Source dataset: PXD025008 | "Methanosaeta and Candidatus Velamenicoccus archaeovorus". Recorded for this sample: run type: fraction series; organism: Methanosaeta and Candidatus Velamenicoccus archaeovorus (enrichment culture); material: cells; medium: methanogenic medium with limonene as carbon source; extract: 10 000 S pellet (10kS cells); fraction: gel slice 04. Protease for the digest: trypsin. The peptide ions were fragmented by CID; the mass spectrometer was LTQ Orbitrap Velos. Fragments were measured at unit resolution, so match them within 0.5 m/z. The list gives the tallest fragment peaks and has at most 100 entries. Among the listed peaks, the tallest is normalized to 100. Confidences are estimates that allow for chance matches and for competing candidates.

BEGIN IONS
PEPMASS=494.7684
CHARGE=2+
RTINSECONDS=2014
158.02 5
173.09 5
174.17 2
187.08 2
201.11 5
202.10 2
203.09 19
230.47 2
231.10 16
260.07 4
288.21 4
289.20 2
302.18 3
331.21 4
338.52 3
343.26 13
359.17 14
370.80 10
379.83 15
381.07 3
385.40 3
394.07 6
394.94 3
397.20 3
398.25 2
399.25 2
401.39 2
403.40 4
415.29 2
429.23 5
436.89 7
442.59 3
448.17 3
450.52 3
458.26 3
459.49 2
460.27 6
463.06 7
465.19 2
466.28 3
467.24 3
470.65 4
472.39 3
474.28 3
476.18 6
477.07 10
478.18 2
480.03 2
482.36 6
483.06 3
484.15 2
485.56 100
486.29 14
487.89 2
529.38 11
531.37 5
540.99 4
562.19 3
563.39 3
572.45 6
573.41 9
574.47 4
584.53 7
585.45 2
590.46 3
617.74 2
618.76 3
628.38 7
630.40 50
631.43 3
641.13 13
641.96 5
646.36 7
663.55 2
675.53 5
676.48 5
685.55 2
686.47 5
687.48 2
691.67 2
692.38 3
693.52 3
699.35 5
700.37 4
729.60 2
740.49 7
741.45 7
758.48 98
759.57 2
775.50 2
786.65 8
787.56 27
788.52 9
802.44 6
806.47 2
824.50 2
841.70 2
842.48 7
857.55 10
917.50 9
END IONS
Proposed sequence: MVQTWPVK
Assignment confidence: 0.99
Cleavages seen: 6 of 7 | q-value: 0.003 | Precursor neutral mass: 987.522 Da | Stretches of unproven order: P6-V7
Peak labels:
- a2+, 203.09
- b2+, 231.10
- a3+, 331.21
- y3+, 343.26
- b3+, 359.17
- y6-H2O++, 370.80
- y6++, 379.83
- b4+, 460.27
- prec-H2O++, 485.56
- y4+, 529.38
- b5-H2O+, 628.38
- y5+, 630.40
- y5+ iso1, 631.43
- b5+, 646.36
- y6-H2O+, 740.49
- y6+, 758.48
- y6+ iso1, 759.57
- b7-H2O+, 824.50
- b7+, 842.48
- y7+, 857.55